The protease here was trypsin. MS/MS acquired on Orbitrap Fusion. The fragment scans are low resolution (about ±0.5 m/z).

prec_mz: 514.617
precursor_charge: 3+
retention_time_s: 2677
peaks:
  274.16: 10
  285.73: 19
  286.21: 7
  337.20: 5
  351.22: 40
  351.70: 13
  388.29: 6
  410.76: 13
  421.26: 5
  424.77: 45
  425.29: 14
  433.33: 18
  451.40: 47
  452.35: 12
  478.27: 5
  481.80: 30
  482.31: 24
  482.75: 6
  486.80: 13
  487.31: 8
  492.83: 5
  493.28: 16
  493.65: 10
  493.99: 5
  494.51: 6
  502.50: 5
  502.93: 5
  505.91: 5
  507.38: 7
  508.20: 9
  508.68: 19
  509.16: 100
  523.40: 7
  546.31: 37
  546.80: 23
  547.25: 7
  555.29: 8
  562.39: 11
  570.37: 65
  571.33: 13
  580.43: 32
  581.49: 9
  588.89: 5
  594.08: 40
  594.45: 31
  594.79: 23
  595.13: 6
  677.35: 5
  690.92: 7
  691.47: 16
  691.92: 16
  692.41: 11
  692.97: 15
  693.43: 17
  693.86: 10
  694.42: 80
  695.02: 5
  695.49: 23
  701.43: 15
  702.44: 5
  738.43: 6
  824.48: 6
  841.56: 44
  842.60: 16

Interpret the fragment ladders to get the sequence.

Precursor neutral mass is 1540.829 Da (m/z 514.617, charge state 3+).

y ions, from the C-terminus, starting at water plus a proton (19.018):
y1 451.40: +432.38 = K(+304.21)
y2 580.43: +129.03 = E
y3 694.42: +113.99 = N
y4 841.56: +147.14 = F
Gap between the last y ion and the whole peptide (MH+): 700.28 = residues not identified by this step

b series from the N-terminal end, starting value H+ (1.007):
b1 433.33: +432.32 = Q with the terminal +304.21
b2 570.37: +137.04 = H
b3 701.43: +131.06 = M

The peptide that matches is [+304.2071]-QHMFNEK[+304.2071], with a calculated mass of 1540.832 Da.

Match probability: 0.99
Peaks accounted for: y1 +K[+304.2071] 451.40, y2 +E 580.43, y3 +N 694.42, y4 +F 841.56, y4^2 421.26, y5^2 +M 486.80, y6^2 +H 555.29, b1 +[+304.2071]-Q 433.33, b2 +H 570.37, b2^2 285.73, b3 +M 701.43, b3^2 351.22, b4^2 +F 424.77, b5^2 +N 481.80, b6^2 +E 546.31, y2-18 562.39, y4-17 824.48, parent-18^3 508.68, y1 iso1 452.35, b2 iso1 571.33, y2 iso1 581.49, b3 iso1 702.44, y4 iso1 842.60